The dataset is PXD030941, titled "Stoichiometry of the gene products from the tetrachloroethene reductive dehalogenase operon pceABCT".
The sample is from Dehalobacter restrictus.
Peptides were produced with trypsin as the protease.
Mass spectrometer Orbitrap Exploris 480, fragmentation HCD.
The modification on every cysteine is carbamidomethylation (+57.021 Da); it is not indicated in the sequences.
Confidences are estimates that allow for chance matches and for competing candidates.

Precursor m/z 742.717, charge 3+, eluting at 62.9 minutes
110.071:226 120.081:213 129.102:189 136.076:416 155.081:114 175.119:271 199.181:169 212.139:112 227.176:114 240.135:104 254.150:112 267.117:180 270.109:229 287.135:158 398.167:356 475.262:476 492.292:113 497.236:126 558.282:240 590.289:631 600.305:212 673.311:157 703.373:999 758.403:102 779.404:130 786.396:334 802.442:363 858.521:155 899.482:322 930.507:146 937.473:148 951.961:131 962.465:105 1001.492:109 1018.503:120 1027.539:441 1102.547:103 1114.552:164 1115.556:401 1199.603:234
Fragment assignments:
ion	m/z
imm. H	110.071
imm. Y	136.076
PG internal	155.081
y(1)	175.119
LI-28 internal	199.181
LI internal	227.176
a(2)	267.117
PGD internal	270.109
y(6)-17^2	287.135
QPGD internal	398.167
y(5)	475.262
LQHL internal	492.292
PGDQV internal	497.236
y(6)	590.289
y(12)^2	600.305
b(5)	673.311
y(7)	703.373
a(6)	758.403
b(6)	786.396
y(8)	802.442
b(7)	899.482
y(9)	930.507
b(8)	1027.539
y(11)	1102.547
y(12)	1199.603
Best candidate: MYLQHLIQPGDQVIDATAGR
Estimated probability: 99%
Chemical formula: C97H156N28O30S; Theoretical neutral mass: 2225.1263 Da; Explained intensity: 74%; Protein: Methyltransferase domain-containing protein (GQ588_06965, A0A857DNK1); Location: 19-38; Stretches of unproven order: M1-H5, G10-D11, A16-G19